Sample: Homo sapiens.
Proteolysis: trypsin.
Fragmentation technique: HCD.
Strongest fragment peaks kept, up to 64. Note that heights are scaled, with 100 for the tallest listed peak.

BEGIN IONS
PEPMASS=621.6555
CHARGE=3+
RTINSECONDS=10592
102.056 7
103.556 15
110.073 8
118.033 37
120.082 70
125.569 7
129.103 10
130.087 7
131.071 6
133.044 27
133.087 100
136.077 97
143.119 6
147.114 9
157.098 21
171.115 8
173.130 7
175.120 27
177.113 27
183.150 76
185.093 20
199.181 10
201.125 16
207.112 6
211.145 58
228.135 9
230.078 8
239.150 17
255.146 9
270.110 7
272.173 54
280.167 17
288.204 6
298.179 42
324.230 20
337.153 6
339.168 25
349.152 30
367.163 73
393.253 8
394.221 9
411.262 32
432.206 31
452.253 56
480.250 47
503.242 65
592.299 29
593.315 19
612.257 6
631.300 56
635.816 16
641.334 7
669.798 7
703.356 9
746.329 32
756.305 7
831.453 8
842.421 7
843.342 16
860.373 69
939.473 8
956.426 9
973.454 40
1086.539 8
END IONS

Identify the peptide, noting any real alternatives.
(pyro)-QASPLISPLLNDQAC(cam)PR
How sure: 0.99

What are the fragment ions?
133.044 (imm C(cam)), 175.120 (y1), 255.146 (y2-NH3), 270.110 (b3), 272.173 (y2), 280.167 (int(SPL-H2O)), 298.179 (int(SPL)), 324.230 (int(PLI)), 339.168 (a4), 349.152 (b4-H2O), 367.163 (b4), 411.262 (int(SPLI)), 432.206 (y3), 452.253 (a5), 480.250 (b5), 503.242 (y4), 592.299 (y10++), 631.300 (y5), 635.816 (y11++), 746.329 (y6), 843.342 (y7-NH3), 860.373 (y7), 956.426 (y8-NH3), 973.454 (y8), 1086.539 (y9)

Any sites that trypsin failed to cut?
None.

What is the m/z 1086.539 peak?
Ion: y9. m/z: 1086.539. Corresponds to the last 9 residues (LLNDQACPR), charge 1+.

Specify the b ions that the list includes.
b3, b4 and b5.

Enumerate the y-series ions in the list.
y1, y2, y3, y4, y5, y6, y7, y8, y9, y10 and y11.